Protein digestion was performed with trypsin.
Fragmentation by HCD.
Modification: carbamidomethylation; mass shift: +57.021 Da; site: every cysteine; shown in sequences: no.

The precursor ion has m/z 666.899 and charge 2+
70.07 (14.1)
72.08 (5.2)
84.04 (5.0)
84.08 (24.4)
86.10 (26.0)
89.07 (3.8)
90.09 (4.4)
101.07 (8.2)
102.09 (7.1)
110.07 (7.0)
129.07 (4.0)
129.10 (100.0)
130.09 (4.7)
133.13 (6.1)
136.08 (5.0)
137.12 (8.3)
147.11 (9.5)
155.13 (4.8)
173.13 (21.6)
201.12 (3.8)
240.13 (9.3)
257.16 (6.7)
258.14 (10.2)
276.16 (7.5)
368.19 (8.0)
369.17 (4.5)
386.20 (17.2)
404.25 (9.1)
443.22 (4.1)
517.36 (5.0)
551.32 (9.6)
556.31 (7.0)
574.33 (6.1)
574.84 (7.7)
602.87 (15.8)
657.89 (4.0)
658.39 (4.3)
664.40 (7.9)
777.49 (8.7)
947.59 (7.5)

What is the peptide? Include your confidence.
- GAKEGIILFKEK | 0.99

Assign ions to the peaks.
  129.10 y1-H2O
  86.10 imm. L/I
  84.08 imm. K-NH3
  386.20 b4
  602.87 y10^2+
  258.14 y2-H2O
  551.32 y4
  147.11 y1
  240.13 b3-NH3
  404.25 y3
  777.49 y6
  101.07 a2
  368.19 b4-H2O
  664.40 y5
  276.16 y2
  947.59 y8
  556.31 b6
  257.16 b3
  84.04 imm. E-H2O
  130.09 y1-NH3
  369.17 b4-NH3
  658.39 prec-H2O^2+ isotope
  443.22 b5
  129.07 b2
  657.89 prec-H2O^2+

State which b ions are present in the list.
b2, b3, b4, b5 and b6.

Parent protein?
Lupus La protein (SSB, P05455), residues 267 to 278.